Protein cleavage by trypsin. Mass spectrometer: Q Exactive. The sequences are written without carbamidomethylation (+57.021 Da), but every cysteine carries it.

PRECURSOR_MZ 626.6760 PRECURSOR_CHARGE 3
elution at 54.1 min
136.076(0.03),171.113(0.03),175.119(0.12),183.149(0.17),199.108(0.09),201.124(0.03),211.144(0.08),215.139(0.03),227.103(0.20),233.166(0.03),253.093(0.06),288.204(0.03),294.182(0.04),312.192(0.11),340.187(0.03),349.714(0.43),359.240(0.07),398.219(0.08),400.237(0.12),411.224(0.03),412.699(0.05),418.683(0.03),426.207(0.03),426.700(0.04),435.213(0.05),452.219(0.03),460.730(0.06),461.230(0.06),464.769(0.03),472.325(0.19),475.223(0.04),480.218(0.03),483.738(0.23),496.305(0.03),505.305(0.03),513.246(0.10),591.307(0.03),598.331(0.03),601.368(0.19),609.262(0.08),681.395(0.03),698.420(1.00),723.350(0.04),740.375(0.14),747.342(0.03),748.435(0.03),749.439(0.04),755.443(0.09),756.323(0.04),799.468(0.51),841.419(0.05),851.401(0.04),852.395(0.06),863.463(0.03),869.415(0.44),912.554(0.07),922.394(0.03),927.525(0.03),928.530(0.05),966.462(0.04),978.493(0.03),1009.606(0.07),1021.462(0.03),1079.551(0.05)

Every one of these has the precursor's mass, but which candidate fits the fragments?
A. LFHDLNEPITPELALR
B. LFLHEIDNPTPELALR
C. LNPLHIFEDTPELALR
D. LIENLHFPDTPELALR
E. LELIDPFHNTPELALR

A fits best. The number of matched b and y ions is 20 for A, 10 for B, 10 for C, 10 for D and 11 for E.

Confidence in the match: confident
Marked peaks:
171.113  int TP-CO
175.119  y1
183.149  int PI-CO
199.108  int TP
211.144  int PI
215.139  int IT
227.103  int EP
233.166  a2
253.093  int HD
288.204  y2
294.182  int PIT-H2O
312.192  int PIT
340.187  int EPI
349.714  y6(2+)
359.240  y3
398.219  b3
400.237  y7(2+)
411.224  int PELA
426.207  b7-H2O(2+)
426.700  b7-NH3(2+)
435.213  b7(2+)
472.325  y4
475.223  b8-NH3(2+)
480.218  int HDLN
483.738  b8(2+)
496.305  y9-H2O(2+)
505.305  y9(2+)
513.246  b4
601.368  y5
681.395  y6-NH3
698.420  y6
723.350  b6-NH3
740.375  b6
799.468  y7
841.419  a7
851.401  b7-H2O
852.395  b7-NH3
869.415  b7
912.554  y8
966.462  b8
1009.606  y9
1079.551  b9